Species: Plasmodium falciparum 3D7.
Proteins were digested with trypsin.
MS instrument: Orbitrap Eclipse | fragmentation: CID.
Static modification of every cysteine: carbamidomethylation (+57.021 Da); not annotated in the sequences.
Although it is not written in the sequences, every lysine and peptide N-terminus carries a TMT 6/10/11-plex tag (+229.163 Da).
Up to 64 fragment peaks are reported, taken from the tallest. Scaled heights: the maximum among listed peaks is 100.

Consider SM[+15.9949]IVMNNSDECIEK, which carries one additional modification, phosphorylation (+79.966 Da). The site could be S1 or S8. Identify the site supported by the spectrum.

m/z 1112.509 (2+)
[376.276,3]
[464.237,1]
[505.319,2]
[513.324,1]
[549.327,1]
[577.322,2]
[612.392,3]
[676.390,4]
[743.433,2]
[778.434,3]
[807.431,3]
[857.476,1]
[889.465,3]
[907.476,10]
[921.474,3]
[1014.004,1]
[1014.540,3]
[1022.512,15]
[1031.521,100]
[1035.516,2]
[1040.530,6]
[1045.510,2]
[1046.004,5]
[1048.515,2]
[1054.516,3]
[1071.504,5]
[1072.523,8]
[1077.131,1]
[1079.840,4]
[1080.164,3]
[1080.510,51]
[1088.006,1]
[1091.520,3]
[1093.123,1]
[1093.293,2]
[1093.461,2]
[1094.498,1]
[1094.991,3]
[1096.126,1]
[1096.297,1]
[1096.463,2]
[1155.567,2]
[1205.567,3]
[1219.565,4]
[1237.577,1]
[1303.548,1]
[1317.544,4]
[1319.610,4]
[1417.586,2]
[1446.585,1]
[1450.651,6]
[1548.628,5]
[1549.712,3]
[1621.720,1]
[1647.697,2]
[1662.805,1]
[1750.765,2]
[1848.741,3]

b4+ at 676.390, b5+ at 807.431 and y10+ at 1548.628: consistent with S8, not with S1. S8 carries the modification: SM[+15.9949]IVMNNS[+79.9663]DECIEK.

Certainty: almost certain
Peak labels:
1080.51  p-CH4SO++
1022.51  y6+
907.48  y5+
1450.65  y10-H3PO4+
1548.63  y10+
1219.57  b9-H3PO4+
676.39  b4+
1319.61  y9-H3PO4+
1317.54  b9+
1205.57  y8-H3PO4+
1091.52  y7-H3PO4+
778.43  y4+
807.43  b5+
889.47  y5-H2O+
1549.71  y11-H3PO4+
921.47  b6+
612.39  b4-CH4SO+
376.28  y1+
1848.74  b13+
1647.70  y11+
1750.77  b13-H3PO4+
577.32  b3+
505.32  y2+
1417.59  y9+
1035.52  b7+
743.43  b5-CH4SO+
513.32  b3-CH4SO+
857.48  b6-CH4SO+
1303.55  y8+
1446.59  b10+
464.24  b2+
1621.72  b12-H3PO4+
1662.81  y12-H3PO4+
549.33  a3+